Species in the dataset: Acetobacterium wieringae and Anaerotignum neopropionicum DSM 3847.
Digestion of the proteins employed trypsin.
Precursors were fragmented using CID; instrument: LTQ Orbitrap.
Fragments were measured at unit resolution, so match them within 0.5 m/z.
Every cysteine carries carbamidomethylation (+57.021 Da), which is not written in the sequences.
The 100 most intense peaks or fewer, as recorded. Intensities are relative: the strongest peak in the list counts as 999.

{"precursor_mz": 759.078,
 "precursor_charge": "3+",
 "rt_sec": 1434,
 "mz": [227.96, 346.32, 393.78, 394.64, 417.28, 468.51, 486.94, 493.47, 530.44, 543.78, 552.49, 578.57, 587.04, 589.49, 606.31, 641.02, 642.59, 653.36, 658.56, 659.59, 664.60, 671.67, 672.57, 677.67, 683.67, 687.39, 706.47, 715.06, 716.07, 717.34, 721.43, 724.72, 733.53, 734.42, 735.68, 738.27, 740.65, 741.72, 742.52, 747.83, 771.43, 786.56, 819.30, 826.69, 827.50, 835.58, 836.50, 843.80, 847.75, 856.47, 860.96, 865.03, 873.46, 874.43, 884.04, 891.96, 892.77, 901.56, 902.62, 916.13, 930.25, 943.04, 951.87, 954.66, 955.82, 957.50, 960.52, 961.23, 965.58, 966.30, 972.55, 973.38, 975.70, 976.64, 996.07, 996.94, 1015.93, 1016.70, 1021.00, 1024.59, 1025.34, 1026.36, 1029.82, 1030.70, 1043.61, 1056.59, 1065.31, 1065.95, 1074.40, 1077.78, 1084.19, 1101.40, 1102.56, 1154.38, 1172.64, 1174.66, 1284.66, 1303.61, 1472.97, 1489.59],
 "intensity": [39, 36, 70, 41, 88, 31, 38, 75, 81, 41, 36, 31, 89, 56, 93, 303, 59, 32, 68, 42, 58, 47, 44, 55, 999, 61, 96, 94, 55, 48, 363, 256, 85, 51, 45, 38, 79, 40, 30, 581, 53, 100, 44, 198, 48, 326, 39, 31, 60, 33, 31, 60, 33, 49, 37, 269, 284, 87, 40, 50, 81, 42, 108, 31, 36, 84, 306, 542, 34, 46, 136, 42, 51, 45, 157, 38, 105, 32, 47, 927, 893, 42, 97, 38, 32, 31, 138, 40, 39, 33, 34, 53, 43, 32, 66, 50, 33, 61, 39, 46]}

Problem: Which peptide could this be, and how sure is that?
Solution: NIGAHLQIQQAEADKQIAQAK
Reliability: confident

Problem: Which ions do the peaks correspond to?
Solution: y3 (346.32), y4 (417.28), y5 (530.44), y7 (786.56), y8 (901.56), y9 (972.55), y11 (1172.64), y11++ (587.04), y13++ (715.06), y14++ (771.43), y15++ (835.58), y16++ (891.96), y17++ (960.52), y17+++ (641.02), y18++ (996.07), y19++ (1024.59), y19+++ (683.67), y20+++ (721.43), b6 (606.31), b9 (975.70), b10++ (552.49), b11 (1174.66), b12 (1303.61), b16++ (873.46), b17++ (930.25), b18++ (965.58), b19++ (1029.82), b20++ (1065.31), y15-H2O++ (826.69), b7-NH3 (717.34), b9-H2O (957.50), y17-H2O++ or y17-NH3++ (951.87), y19-H2O++ or y19-NH3++ (1015.93), y8 isotope (902.62), y9 isotope (973.38)

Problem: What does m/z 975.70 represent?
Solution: That's b9 at m/z 975.70, in other words the first 9 residues (NIGAHLQIQ), charge 1+.

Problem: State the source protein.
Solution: Flotillin-like protein FloA (floA, A0A136WB71, Anaerotignum neopropionicum), residues 229 to 249.

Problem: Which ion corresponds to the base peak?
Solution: The m/z 683.67 peak is y19+++, meaning the last 19 residues (GAHLQIQQAEADKQIAQAK), charge 3+.

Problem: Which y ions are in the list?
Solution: y3, y4, y5, y7, y8, y9, y11, y13, y14, y15, y16, y17, y18, y19 and y20.